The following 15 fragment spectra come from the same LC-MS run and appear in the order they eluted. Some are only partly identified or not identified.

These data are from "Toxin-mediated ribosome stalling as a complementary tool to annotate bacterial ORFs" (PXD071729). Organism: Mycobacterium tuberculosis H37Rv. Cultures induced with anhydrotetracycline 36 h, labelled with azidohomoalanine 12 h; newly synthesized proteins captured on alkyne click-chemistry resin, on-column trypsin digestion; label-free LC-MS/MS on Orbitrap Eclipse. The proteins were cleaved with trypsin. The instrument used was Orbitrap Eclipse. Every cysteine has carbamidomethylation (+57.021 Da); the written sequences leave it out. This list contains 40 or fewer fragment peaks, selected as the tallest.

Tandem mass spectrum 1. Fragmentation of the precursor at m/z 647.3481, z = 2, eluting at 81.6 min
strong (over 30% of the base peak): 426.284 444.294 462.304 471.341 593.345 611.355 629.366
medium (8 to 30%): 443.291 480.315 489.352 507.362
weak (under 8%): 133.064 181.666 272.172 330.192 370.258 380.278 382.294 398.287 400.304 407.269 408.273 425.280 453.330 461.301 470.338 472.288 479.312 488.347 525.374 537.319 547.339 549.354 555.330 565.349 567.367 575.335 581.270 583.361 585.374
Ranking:
- [-17.0265]-QQVNQQLSIPR (0.90)
Calculated monoisotopic mass: 1292.6837 Da; Observed mass: 1292.682 Da
Fragment matches:
272.172	y2
472.288	y4
567.367	y5-H2O
581.270	b5
585.374	y5

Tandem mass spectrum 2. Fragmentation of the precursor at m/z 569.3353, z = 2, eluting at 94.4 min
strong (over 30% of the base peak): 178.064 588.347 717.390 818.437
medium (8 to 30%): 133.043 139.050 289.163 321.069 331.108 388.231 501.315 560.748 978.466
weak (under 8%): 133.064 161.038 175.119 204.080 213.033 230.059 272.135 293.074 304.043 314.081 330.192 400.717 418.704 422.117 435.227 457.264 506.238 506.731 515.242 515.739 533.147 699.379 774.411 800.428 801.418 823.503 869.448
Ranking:
- VSQPVAVAAPAK (0.60)
Observed mass: 1136.656 Da
Fragment matches:
823.503	y9
Probably co-isolated: CCTESLVNR/2 at m/z 569.75, with y1 175.119, y2 289.163, b2 321.069, y3 388.231, b3 422.117, y4 501.315, y5 588.347, y6 717.390, y7 818.437, y8 978.466

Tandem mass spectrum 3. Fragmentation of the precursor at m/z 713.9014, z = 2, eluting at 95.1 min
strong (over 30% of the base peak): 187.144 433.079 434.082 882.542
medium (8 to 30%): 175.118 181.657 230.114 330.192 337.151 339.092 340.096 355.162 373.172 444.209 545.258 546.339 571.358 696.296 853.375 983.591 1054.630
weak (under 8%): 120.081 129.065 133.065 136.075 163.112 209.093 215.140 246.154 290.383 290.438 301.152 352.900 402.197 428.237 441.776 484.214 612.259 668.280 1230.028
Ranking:
- [+42.0106]-TTQATPLTPVISR (0.90)
Calculated monoisotopic mass: 1425.7827 Da; Observed mass: 1425.788 Da
Fragment matches:
175.118	y1
187.144	internal-LT-CO
215.140	internal-LT
230.114	internal-TQ
301.152	internal-TQA
355.162	b3-H2O
373.172	b3
402.197	internal-TQAT
441.776	y8++
444.209	b4
545.258	b5
571.358	y5
882.542	y8
983.591	y9
1054.630	y10

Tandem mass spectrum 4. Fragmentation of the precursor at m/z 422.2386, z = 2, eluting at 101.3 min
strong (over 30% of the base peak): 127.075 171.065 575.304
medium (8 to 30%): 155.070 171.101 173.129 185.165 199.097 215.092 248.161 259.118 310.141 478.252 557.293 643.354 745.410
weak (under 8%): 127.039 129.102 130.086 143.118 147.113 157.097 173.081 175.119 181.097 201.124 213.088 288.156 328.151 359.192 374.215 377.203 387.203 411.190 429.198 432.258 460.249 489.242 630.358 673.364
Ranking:
- VAALDAAGR (0.90)
Calculated monoisotopic mass: 842.4610 Da; Observed mass: 842.463 Da
Fragment matches:
143.118	a2
175.119	y1
374.215	y4
489.242	y5
673.364	y7

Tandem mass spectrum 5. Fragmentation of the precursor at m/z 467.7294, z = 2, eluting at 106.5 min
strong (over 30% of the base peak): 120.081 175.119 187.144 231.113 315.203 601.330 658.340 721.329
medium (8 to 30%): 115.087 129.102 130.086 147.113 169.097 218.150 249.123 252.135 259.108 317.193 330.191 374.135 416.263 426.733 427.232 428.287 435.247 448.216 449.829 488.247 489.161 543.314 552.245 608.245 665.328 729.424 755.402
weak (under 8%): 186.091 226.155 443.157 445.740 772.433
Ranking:
- EFDDLPAK (0.99)
Calculated monoisotopic mass: 933.4444 Da; Observed mass: 933.444 Da
Fragment matches:
120.081	immonium F
129.102	y1-H2O
130.086	y1-NH3
147.113	y1
218.150	y2
249.123	a2
259.108	b2-H2O
315.203	y3
374.135	b3-H2O
428.287	y4
489.161	b4-H2O
543.314	y5
658.340	y6

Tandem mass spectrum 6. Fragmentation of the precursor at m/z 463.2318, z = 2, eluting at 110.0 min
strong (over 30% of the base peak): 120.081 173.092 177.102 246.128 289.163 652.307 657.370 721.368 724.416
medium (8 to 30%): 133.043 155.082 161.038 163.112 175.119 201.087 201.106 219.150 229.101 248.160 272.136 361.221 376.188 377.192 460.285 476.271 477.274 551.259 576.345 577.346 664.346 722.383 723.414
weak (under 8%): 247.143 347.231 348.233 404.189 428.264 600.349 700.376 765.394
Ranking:
- GFGGM[+15.9949]VSVR (0.99)
Calculated monoisotopic mass: 924.4487 Da; Observed mass: 924.449 Da
Fragment matches:
120.081	immonium F
175.119	y1
177.102	a2
361.221	y3
460.285	y4
600.349	y6-CH4SO
657.370	y7-CH4SO
664.346	y6
721.368	y7
Probably co-isolated: CITFDNR/2 at m/z 463.21, with y2 289.163, y3 404.189, y4 551.259, y5 652.307, y6 765.394

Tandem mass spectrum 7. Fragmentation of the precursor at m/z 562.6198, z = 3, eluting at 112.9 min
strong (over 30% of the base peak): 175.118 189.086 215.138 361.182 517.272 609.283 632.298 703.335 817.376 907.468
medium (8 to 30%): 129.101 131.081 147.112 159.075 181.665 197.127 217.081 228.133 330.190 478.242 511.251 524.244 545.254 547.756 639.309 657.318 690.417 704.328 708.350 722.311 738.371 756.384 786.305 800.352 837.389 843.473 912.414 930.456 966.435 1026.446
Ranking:
- ELSQAAGVLNADGVADR (0.99)
Calculated monoisotopic mass: 1684.8380 Da; Observed mass: 1684.838 Da
Fragment matches:
175.118	y1
215.138	a2
228.133	internal-LN
361.182	y3
511.251	b5-H2O
517.272	y5
632.298	y6
639.309	b7-H2O
657.318	b7
703.335	y7
738.371	b8-H2O
756.384	b8
800.352	y8-NH3
817.376	y8
930.456	y9

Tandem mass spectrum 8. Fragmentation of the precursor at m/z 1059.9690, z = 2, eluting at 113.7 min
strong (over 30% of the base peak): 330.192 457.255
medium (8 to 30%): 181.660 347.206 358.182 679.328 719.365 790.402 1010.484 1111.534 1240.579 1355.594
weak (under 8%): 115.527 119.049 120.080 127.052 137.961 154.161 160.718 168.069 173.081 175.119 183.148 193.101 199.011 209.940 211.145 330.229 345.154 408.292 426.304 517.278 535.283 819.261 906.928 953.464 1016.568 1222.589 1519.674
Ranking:
- DGAPLM[+15.9949]YDETGYAGLSDTAR (0.90)
Calculated monoisotopic mass: 2117.9212 Da; Observed mass: 2117.923 Da
Fragment matches:
175.119	y1
347.206	y3
719.365	y7
790.402	y8
953.464	y9
1010.484	y10
1111.534	y11
1240.579	y12
1355.594	y13

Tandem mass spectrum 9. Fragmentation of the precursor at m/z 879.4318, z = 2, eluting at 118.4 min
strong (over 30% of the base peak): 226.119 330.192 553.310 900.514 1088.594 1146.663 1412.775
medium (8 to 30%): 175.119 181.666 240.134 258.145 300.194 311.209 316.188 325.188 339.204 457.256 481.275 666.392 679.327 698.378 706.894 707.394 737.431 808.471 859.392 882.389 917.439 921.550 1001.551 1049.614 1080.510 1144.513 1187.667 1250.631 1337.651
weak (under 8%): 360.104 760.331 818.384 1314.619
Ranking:
- VGTVSGLYVCEM[+15.9949]VTAR (0.90)
Calculated monoisotopic mass: 1756.8488 Da; Observed mass: 1756.849 Da
Fragment matches:
175.119	y1
240.134	b3-H2O
258.145	b3
339.204	b4-H2O
818.384	y7-CH4SO
882.389	y7
1080.510	y9-CH4SO
1144.513	y9
1314.619	y11
1337.651	y12-CH4SO

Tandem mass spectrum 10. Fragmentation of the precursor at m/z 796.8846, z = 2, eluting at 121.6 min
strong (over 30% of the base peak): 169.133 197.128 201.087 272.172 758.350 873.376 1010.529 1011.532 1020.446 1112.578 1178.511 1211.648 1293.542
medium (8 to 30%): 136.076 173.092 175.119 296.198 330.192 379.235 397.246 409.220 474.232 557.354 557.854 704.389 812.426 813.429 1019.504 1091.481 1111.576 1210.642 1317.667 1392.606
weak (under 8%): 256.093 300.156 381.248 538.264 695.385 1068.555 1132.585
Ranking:
- M[+15.9949]QGQLDTELSELGR (0.90)
Calculated monoisotopic mass: 1591.7512 Da; Observed mass: 1591.755 Da
Fragment matches:
175.119	y1
1019.504	y9
1132.585	y10
1317.667	y12
Probably co-isolated: AEVDSAFDGYEFSR/2 at m/z 796.85, with b2 201.087, b3 300.156, y3 409.220, y4 538.264, y6 758.350, y7 873.376, y8 1020.446, y9 1091.481, y10 1178.511, y11 1293.542, y12 1392.606

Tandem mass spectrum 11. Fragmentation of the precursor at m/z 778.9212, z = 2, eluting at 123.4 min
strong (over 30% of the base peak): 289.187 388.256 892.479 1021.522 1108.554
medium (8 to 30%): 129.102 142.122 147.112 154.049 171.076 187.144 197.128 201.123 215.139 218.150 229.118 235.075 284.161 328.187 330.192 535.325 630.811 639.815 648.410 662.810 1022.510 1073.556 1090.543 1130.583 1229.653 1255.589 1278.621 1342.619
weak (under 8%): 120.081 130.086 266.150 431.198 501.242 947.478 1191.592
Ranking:
- DLVVGPSTEIISGNR (0.90)
Calculated monoisotopic mass: 1555.8206 Da; Observed mass: 1555.828 Da
Fragment matches:
201.123	a2
229.118	b2
328.187	b3
1073.556	y10
1130.583	y11
1229.653	y12
Probably co-isolated: LTSM[+15.9949]SEDELFVAAK/2 at m/z 778.88, with y1 147.112, b2 215.139, y2 218.150, y3 289.187, y4 388.256, y5 535.325, y6 648.410, y8 892.479, y9 1021.522, y10 1108.554, y11 1255.589, y12 1342.619

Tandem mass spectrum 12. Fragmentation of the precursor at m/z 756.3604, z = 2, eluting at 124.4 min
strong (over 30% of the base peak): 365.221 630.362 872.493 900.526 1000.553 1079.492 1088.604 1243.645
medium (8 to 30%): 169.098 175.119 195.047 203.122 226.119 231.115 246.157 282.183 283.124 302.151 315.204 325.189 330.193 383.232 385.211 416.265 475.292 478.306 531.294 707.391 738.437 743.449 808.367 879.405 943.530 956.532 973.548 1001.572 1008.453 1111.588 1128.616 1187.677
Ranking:
- FTALAEAGDEQFGR (0.90)
Calculated monoisotopic mass: 1510.7052 Da; Observed mass: 1510.706 Da
Fragment matches:
175.119	y1
231.115	b2-H2O
302.151	b3-H2O
808.367	y7
879.405	y8
1008.453	y9
1079.492	y10
Probably co-isolated: VGIDQGAEIVDVAAR/2 at m/z 756.90, with y2 246.157, b4 385.211, y4 416.265, y5 531.294, y6 630.362, y7 743.449, y8 872.493, y9 943.530, y10 1000.553, y11 1128.616, y12 1243.645

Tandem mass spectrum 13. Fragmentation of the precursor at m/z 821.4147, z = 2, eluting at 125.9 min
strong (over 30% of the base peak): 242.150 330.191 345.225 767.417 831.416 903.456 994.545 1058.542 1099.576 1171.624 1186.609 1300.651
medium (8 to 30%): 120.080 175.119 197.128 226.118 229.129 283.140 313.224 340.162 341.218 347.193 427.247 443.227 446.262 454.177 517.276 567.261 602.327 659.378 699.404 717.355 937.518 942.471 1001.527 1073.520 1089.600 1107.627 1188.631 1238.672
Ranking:
- GPGQMLGGLPVGQM[+15.9949]GAR (0.90)
Calculated monoisotopic mass: 1640.8127 Da; Observed mass: 1640.815 Da
Fragment matches:
175.119	y1
229.129	y2-NH3
283.140	internal-PGQ
340.162	b4
454.177	b5-NH3
567.261	b6-NH3
767.417	y8-CH4SO
831.416	y8
937.518	y10-CH4SO
994.545	y11-CH4SO
1001.527	y10
1058.542	y11
1107.627	y12-CH4SO
1171.624	y12
1238.672	y13-CH4SO
Probably co-isolated: AGLVNSPVSVDAADGLR/2 at m/z 820.94, with b3 242.150, b4 341.218, y3 345.225, y6 602.327, y7 717.355, y9 903.456, y11 1099.576, y12 1186.609, y13 1300.651

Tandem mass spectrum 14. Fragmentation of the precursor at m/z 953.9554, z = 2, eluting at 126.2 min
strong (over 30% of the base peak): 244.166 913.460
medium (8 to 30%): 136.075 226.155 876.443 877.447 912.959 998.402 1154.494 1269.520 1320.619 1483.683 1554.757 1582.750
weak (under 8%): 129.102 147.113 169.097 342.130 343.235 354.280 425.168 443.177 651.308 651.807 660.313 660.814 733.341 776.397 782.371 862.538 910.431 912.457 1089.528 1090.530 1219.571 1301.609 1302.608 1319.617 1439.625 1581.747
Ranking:
- SLPAVGIDGVYAACDADGR (0.90)
Calculated monoisotopic mass: 1905.8891 Da; Observed mass: 1905.896 Da
Fragment matches:
136.075	immonium Y
910.431	y18++
998.402	y9
1154.494	y11
1269.520	y12
1439.625	y14

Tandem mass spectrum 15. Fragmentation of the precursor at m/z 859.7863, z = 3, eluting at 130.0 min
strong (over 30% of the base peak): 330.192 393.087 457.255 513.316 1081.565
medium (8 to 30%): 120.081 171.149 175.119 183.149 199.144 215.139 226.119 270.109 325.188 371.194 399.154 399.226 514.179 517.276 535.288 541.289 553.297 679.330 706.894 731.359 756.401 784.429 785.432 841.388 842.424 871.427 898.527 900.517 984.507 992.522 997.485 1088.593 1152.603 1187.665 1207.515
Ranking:
- VVEAVDEPSAITTLAPIDGADPAAVR (0.90)
Calculated monoisotopic mass: 2576.3334 Da; Observed mass: 2576.337 Da
Fragment matches:
171.149	a2
175.119	y1
199.144	b2
399.226	b4
513.316	y5
541.289	y11++
756.401	y8
871.427	y9
984.507	y10
997.485	b10
1081.565	y11
1152.603	y12